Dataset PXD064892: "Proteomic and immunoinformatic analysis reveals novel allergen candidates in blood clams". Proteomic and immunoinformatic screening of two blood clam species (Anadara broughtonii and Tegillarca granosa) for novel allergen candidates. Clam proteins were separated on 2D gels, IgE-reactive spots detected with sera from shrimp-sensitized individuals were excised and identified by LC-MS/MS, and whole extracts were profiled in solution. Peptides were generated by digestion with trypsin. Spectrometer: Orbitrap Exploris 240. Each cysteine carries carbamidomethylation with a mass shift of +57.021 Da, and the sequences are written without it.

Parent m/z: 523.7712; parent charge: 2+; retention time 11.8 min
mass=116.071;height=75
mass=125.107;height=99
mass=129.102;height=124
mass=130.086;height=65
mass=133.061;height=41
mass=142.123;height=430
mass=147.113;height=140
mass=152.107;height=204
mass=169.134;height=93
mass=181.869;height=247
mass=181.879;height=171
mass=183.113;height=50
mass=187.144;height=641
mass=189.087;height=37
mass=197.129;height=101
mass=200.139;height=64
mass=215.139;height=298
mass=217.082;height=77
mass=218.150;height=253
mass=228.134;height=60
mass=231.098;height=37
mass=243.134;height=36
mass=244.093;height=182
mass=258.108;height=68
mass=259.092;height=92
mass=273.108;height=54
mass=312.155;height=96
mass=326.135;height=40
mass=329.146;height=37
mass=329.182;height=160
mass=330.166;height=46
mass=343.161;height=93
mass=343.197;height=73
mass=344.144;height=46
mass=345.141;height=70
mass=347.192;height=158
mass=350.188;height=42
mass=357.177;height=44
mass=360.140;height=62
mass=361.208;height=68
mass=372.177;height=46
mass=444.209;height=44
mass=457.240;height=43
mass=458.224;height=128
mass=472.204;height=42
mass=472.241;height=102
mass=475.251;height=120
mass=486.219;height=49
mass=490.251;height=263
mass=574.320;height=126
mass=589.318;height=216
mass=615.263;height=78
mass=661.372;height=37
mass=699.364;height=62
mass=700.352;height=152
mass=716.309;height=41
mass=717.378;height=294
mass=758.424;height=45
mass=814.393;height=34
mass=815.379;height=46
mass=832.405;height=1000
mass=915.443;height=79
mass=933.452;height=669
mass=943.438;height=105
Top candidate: no peptide assigned
Measured neutral mass: 1045.528 Da